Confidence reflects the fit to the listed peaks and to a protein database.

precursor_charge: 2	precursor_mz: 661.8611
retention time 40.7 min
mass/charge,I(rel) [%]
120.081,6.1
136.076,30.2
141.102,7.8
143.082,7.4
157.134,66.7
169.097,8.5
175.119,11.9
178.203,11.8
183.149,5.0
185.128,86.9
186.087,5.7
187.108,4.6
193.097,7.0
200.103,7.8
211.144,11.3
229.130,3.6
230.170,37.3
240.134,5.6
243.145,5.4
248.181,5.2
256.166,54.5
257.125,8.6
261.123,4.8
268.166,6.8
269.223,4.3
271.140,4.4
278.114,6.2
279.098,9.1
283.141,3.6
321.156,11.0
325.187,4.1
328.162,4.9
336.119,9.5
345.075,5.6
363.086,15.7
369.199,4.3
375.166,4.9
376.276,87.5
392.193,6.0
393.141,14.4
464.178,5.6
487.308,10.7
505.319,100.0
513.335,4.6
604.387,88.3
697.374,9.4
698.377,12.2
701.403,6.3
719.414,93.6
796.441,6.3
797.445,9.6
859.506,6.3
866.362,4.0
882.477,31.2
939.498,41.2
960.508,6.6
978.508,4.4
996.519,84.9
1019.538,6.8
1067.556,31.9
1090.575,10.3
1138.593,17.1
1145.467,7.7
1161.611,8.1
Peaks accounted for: 505.319 y2; 719.414 y4; 604.387 y3; 376.276 y1; 185.128 b2; 996.519 y7; 157.134 a2; 256.166 b3; 939.498 y6; 230.170 tag ion; 1067.556 y8; 882.477 y5; 136.076 imm. Y; 1138.593 y9; 393.141 internal GGYD; 487.308 y2-H2O; 336.119 internal GYD; 279.098 internal YD; 257.125 internal AAGG; 200.103 internal AAG; 143.082 internal AA; 701.403 y4-H2O; 278.114 internal GGY; 186.087 internal AGG; 978.508 y7-H2O
Peptide: ALAAGGYDVEK(tmt)
Estimated confidence: confident, 99%
Modified residues: a TMT 6/10/11-plex tag on K11; Theoretical neutral mass: 1321.7081 Da; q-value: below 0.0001; Precursor neutral mass: 1321.708 Da

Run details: Sampled organism(s): Mus musculus. The sample: run type: fraction series; material: liver; genotype: Hlcs floxed; time: 24 h fasted; tmt mix: eGFP-injected control and iCre-injected Hlcs liver knockout; fraction: 12. The protease here was trypsin. MS/MS on Orbitrap Fusion Lumos, fragmentation by HCD.